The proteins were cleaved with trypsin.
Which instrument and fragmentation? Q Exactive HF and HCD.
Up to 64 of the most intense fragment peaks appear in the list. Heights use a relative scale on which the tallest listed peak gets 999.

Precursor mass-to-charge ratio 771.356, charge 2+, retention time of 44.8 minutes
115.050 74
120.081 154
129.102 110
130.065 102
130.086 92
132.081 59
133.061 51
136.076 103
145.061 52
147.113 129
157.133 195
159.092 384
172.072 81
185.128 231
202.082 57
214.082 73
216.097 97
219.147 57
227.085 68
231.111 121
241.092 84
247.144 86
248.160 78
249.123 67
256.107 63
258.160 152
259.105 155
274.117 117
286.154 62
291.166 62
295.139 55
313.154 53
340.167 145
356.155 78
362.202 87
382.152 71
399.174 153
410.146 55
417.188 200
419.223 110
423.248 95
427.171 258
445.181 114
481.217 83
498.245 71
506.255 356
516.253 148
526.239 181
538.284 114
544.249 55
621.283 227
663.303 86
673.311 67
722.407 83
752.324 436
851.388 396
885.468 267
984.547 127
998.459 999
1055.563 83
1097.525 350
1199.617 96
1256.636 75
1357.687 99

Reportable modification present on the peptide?
No, none.

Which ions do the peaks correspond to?
b(2) (115.050); immonium F (120.081); y(1)-H2O (129.102); y(1)-NH3 (130.086); int GS (145.061); y(1) (147.113); immonium W (159.092); b(3) (172.072); int GGS (202.082); int NT (216.097); int VF-CO (219.147); a(4) (231.111); b(4)-H2O (241.092); int VF (247.144); y(2) (248.160); int SW-H2O (256.107); int WV-CO (258.160); b(4) (259.105); int SW (274.117); int WV (286.154); y(3) (362.202); y(8)-H2O²⁺ (417.188); y(4) (419.223); b(5)-H2O (427.171); b(5) (445.181); y(5) (506.255); a(6) (516.253); b(6)-H2O (526.239); b(6) (544.249); y(6) (621.283); b(7)-H2O (673.311); y(7) (752.324); y(8) (851.388); y(9) (998.459); y(10) (1097.525)

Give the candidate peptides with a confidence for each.
GGGSWVFVMDSGNTK (0.99)